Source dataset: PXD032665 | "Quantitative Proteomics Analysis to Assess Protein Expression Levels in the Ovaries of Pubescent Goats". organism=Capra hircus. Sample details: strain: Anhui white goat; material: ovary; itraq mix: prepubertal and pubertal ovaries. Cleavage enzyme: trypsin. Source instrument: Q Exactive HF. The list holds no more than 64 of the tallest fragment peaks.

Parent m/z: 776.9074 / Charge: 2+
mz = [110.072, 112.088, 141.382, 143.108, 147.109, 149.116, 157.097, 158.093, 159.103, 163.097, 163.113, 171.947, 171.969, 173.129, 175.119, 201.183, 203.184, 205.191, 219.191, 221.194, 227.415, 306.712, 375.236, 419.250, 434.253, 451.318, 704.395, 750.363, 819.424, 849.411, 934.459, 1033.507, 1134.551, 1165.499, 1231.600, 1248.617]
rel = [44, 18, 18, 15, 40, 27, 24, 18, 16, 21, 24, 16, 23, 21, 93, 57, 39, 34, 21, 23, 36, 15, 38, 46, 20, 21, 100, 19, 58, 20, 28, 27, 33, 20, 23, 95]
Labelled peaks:
112.088	imm(R-17)
158.093	y1-17
175.119	y1
375.236	y3
419.250	b1
704.395	y6
819.424	y7
849.411	b5
934.459	y8
1033.507	y9
1134.551	y10
What it could be:
1. (+304.21)-NTVDDISESLR, very strong, 99%
PTMs: an iTRAQ 8-plex tag on the N-terminus | Calculated mass: 1551.8047 Da | Intensity explained: 40% | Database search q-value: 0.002 | Precursor neutral mass: 1551.800 Da